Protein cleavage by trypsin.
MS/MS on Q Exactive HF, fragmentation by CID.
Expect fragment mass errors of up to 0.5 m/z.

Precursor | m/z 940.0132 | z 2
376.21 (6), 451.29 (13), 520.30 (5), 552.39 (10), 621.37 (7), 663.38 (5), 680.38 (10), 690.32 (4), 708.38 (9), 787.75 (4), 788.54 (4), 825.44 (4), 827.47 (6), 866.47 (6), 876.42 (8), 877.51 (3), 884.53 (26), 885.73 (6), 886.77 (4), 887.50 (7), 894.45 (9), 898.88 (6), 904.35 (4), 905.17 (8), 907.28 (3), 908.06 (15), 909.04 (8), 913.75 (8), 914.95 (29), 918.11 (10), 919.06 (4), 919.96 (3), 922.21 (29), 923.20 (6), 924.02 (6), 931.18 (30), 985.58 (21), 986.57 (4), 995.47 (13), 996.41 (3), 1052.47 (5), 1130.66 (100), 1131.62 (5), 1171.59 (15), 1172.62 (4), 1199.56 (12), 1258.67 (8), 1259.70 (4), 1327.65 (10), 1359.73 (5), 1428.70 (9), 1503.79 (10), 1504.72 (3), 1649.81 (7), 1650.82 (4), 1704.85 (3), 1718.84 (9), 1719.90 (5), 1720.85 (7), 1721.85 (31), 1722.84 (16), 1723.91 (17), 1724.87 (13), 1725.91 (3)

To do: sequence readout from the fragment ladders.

The neutral mass of the precursor (m/z 940.0132, 2+) is 1878.012 Da.

Beginning at water plus a proton (19.018), read the y ions from the C-terminus:
y1 451.29: +432.27 = K(+304.21)
y2 552.39: +101.10 = T
y4 827.47: +275.08 = a gap, perhaps C(+57.02) + D, or F + Q, or M(+15.99) + Q
y5 884.53: +57.06 = G
y6 985.58: +101.05 = T
y7 1171.59: +186.01 = W
y8 1258.67: +87.08 = S
y9 1359.73: +101.06 = T
y11 1503.79: +144.06 = a gap, perhaps G + S
MH+ minus the last y ion: 375.23 = A with the terminal +304.21

b ions: N-terminus first, starting mass one proton (1.007):
b1 376.21: +375.20 = A with the terminal +304.21
b3 520.30: +144.09 = a gap, perhaps G + S
b4 621.37: +101.07 = T
b5 708.38: +87.01 = S
b6 894.45: +186.07 = W
b7 995.47: +101.02 = T
b8 1052.47: +57.00 = G
b9 1199.56: +147.09 = F
b10 1327.65: +128.09 = Q
b11 1428.70: +101.05 = T
Last b ion to whole peptide (MH+, less water): 432.31 = K(+304.21)

The steps fix [+304.2071]-A(144.09 Da)TSWTGFQTK[+304.2071], where a mass stands for residues that they leave open.

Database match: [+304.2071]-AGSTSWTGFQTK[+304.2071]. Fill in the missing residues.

GS weighs 144.053, for the gap of 144.09.
Peptide mass: 1878.013 Da (calculated).

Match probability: 0.99
Peaks accounted for: 931.18 -> prec-H2O++ | 884.53 -> y5+ | 985.58 -> y6+ | 1171.59 -> y7+ | 995.47 -> b7+ | 451.29 -> y1+ | 1199.56 -> b9+ | 680.38 -> y3+ or a5+ | 1503.79 -> y11+ | 1327.65 -> b10+ | 552.39 -> y2+ | 894.45 -> b6+ | 708.38 -> b5+ | 1428.70 -> b11+ | 1258.67 -> y8+ | 876.42 -> b6-H2O+ | 621.37 -> b4+ | 827.47 -> y4+ | 376.21 -> b1+ | 520.30 -> b3+ | 1052.47 -> b8+ | 663.38 -> y3-NH3+ | 1359.73 -> y9+ | 986.57 -> y6+ isotope | 1172.62 -> y7+ isotope | 690.32 -> b5-H2O+ | 1259.70 -> y8+ isotope | 1504.72 -> y11+ isotope | 996.41 -> b7+ isotope | 877.51 -> b6-H2O+ isotope